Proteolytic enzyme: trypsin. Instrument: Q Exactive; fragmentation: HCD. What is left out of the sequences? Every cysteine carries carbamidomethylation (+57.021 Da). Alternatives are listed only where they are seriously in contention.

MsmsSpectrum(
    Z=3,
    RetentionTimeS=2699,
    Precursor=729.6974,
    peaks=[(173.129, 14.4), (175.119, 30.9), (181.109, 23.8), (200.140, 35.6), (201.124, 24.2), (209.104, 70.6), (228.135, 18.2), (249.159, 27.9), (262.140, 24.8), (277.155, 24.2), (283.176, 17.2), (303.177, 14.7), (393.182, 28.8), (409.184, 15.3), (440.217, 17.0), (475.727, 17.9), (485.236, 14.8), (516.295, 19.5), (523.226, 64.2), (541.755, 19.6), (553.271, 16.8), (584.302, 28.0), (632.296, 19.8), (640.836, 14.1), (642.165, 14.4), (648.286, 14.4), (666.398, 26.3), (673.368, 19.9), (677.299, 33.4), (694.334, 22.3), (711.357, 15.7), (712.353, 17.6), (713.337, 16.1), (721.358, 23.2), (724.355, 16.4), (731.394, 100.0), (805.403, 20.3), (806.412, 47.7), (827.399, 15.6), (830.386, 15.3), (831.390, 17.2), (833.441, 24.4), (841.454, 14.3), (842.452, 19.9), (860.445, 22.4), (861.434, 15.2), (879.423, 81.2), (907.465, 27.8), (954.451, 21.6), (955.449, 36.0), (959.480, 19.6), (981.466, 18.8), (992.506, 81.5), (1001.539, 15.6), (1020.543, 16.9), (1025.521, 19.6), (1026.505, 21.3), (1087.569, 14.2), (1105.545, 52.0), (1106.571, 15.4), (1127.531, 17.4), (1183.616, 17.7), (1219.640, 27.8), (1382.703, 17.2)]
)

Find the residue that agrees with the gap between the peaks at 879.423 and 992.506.
Gap: 113.083 | Match: leucine or isoleucine (L/I) | Residue mass: 113.084

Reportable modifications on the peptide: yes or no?
No modifications to list.

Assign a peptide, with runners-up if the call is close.
HAAENPGKYNILGTNTIMDK
Estimated probability: 0.90

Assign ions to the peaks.
y2 (262.140) | y3 (393.182) | y6 (721.358) | y8 (879.423) | y8 2+ (440.217) | y9 (992.506) | y11 (1219.640) | y12 (1382.703) | y19 2+ (1025.521) | b2 (209.104) | b4 (409.184) | b5 (523.226) | b7 (677.299) | b8 (805.403) | b10 2+ (541.755) | b9-H2O 2+ (475.727) | a2 (181.109) | int. PGK (283.176) | int. PGKYNI (673.368)

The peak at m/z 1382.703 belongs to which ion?
You are looking at y12 at m/z 1382.703, which corresponds to the last 12 residues (YNILGTNTIMDK), charge 1+.

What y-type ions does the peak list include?
y2, y3, y6, y8, y9, y11, y12 and y19.